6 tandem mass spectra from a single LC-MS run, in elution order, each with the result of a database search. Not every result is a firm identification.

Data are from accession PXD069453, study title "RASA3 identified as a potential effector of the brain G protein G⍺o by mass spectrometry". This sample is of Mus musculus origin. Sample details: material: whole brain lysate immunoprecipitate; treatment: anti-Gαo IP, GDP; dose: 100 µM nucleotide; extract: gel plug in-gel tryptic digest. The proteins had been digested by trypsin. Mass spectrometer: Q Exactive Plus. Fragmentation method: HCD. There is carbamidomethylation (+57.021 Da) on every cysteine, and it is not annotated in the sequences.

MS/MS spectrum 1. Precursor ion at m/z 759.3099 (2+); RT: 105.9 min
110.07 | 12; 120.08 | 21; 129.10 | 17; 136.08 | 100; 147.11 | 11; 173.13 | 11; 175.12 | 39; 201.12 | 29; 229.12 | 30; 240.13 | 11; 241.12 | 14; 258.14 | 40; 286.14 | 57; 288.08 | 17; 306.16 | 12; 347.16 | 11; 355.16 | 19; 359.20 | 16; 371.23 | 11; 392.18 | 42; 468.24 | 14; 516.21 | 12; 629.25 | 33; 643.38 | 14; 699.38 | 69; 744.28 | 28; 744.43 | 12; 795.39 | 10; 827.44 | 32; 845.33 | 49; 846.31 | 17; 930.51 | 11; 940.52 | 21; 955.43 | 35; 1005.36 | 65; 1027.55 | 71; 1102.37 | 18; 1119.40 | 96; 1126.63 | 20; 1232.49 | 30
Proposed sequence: N(+0.98)GLLNCTDCYMR (0.95)
Ions assigned:
m/z 136.08: imm Y
m/z 175.12: y1
m/z 258.14: a3
m/z 286.14: b3
m/z 306.16: y2
m/z 629.25: y4
m/z 744.28: y5
m/z 845.33: y6
m/z 1005.36: y7
m/z 1102.37: y8-NH3
m/z 1119.40: y8
m/z 1232.49: y9

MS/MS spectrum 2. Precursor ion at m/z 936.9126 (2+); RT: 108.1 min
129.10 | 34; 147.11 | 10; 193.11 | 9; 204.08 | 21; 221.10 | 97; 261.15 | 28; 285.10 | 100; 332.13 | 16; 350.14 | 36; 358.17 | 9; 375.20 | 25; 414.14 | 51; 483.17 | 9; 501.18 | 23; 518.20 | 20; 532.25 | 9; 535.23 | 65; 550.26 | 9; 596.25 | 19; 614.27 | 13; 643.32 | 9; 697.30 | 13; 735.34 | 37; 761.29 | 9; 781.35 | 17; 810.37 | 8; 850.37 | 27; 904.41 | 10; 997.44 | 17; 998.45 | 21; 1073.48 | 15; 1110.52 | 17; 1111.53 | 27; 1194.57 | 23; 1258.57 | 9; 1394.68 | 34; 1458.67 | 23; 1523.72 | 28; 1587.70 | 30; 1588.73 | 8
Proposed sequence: M(+15.99)HESMKLFDSICNNK isolated at M+3 (0.90)
Ions assigned:
m/z 129.10: y1-H2O
m/z 147.11: y1
m/z 221.10: b2-CH4SO
m/z 261.15: y2
m/z 285.10: b2
m/z 350.14: b3-CH4SO
m/z 358.17: y3-NH3
m/z 375.20: y3
m/z 414.14: b3
m/z 483.17: b4-H2O
m/z 501.18: b4
m/z 518.20: y4-NH3
m/z 535.23: y4
m/z 735.34: y6
m/z 850.37: y7
m/z 997.44: y8
m/z 998.45: y8 isotope
m/z 1110.52: y9
m/z 1111.53: y9 isotope

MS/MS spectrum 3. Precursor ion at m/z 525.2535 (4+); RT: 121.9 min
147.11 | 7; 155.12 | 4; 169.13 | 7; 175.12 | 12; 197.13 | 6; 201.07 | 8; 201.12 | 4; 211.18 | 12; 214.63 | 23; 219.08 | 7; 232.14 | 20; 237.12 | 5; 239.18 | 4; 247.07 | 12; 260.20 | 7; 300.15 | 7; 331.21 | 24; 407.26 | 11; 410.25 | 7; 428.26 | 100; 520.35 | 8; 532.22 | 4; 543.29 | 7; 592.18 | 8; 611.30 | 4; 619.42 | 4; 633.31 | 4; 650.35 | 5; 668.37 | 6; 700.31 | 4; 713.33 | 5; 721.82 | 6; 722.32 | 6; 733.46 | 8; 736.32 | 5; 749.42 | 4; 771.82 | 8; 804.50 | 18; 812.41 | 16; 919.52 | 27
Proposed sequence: unassigned

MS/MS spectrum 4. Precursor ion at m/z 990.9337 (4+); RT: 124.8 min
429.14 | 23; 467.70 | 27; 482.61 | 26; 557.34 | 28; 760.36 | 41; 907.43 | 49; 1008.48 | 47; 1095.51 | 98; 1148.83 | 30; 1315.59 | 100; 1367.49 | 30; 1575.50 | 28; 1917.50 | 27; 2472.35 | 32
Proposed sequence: EQEASKESESSDHPPM(+15.99)VSEEDISVGYSTFQDCLPK isolated at M+2 (0.45); EQEASKESESSDHP(+15.99)PMVSEEDISVGYSTFQDCLPK isolated at M+2 (0.05); EQEASKESESSDHPP(+15.99)MVSEEDISVGYSTFQDCLPK isolated at M+2 (0.05); something else (0.45)
Same sequence; the site is what is uncertain.
Ions assigned under the best match:
m/z 760.36: y6
m/z 907.43: y7
m/z 1008.48: y8
m/z 1095.51: y9
m/z 1315.59: y11

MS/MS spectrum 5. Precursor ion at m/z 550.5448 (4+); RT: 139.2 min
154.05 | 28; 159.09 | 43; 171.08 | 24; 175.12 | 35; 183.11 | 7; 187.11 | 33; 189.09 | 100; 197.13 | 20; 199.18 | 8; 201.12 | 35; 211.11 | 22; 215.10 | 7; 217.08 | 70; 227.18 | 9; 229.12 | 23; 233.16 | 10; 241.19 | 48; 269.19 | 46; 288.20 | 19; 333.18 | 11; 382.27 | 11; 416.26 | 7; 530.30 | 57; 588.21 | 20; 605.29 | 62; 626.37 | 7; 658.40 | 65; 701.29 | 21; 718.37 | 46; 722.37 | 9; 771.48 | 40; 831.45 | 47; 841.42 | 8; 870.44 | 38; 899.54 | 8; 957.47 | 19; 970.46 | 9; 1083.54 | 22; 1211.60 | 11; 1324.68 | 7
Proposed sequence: SELDQLRQEAEQLKNQIR isolated at M+1 (0.90)
Ions assigned:
m/z 175.12: y1
m/z 189.09: a2
m/z 217.08: b2
m/z 288.20: y2
m/z 416.26: y3
m/z 530.30: y4
m/z 658.40: y5
m/z 771.48: y6
m/z 899.54: y7

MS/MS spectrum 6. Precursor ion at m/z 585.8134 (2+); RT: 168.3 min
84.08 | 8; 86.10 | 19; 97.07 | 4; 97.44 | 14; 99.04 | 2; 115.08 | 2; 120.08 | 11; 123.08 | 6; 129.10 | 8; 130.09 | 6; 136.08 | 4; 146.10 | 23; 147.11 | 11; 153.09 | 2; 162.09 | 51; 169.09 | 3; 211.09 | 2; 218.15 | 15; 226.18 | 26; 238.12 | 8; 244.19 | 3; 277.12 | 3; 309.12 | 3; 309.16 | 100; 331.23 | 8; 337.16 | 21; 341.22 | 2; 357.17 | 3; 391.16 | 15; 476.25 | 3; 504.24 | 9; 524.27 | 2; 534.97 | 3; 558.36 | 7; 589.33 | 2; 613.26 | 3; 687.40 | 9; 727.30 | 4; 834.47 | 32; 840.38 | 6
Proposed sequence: (+26.02)-FYFENLLAK (0.85); something else (0.15)
Ions assigned:
m/z 84.08: imm K-NH3
m/z 86.10: imm L/I
m/z 120.08: imm F
m/z 129.10: y1-H2O
m/z 130.09: y1-NH3
m/z 136.08: imm Y
m/z 146.10: a1
m/z 147.11: y1
m/z 218.15: y2
m/z 277.12: internal-FE
m/z 309.16: a2
m/z 331.23: y3
m/z 337.16: b2
m/z 341.22: internal-NLL
m/z 357.17: internal-ENL
m/z 391.16: internal-FEN
m/z 504.24: internal-FENL
m/z 558.36: y5
m/z 613.26: b4
m/z 687.40: y6
m/z 727.30: b5
m/z 834.47: y7
m/z 840.38: b6